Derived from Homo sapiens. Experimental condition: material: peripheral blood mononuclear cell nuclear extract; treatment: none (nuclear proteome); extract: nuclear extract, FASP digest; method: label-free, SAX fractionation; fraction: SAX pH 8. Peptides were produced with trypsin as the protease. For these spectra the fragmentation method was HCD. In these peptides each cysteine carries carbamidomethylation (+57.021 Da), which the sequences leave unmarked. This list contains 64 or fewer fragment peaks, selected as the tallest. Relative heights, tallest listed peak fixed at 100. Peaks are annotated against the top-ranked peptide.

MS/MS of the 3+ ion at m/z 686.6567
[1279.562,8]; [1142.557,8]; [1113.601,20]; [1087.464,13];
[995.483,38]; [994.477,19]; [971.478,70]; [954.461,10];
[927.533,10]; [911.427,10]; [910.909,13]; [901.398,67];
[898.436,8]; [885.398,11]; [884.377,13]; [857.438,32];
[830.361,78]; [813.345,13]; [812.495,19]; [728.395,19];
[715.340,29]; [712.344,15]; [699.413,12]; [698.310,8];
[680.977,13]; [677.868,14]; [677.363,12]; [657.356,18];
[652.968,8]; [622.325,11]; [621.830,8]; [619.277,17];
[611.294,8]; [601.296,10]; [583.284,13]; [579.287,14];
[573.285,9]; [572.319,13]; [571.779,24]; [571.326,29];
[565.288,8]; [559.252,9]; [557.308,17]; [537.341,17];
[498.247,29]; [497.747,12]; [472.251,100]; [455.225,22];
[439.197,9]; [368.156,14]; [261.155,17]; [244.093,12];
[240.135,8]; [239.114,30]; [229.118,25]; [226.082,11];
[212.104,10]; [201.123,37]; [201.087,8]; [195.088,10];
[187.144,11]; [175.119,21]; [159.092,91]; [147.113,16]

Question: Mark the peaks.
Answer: 147.113: y1, 261.155: y2, 472.251: y4, 601.296: y5, 715.340: y6, 830.361: y7, 901.398: y8, 1087.464: y9, 657.356: b6, 728.395: b7, 857.438: b8, 971.478: b9, 579.287: b10++, 455.225: y4-NH3, 583.284: y5-H2O, 698.310: y6-NH3, 813.345: y7-NH3, 884.377: y8-NH3, 954.461: b9-NH3, 680.977: parent-NH3+++, 201.087: EA internal, 212.104: PN internal, 226.082: NE-H2O internal, 244.093: NE internal, 159.092: immonium W

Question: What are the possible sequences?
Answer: {"KALTNEAENWADNEPNNK": "confident, 99%"}

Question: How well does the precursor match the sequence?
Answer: The calculated m/z comes out at 686.6556, for an error of +1.6 ppm.

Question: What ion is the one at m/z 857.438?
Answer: m/z 857.438 is assigned as b8, that is, the first 8 residues (KALTNEAE), charge 1+.

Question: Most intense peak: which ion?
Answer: The peak at m/z 472.251 is assigned to y4, which represents the last 4 residues (PNNK), charge 1+.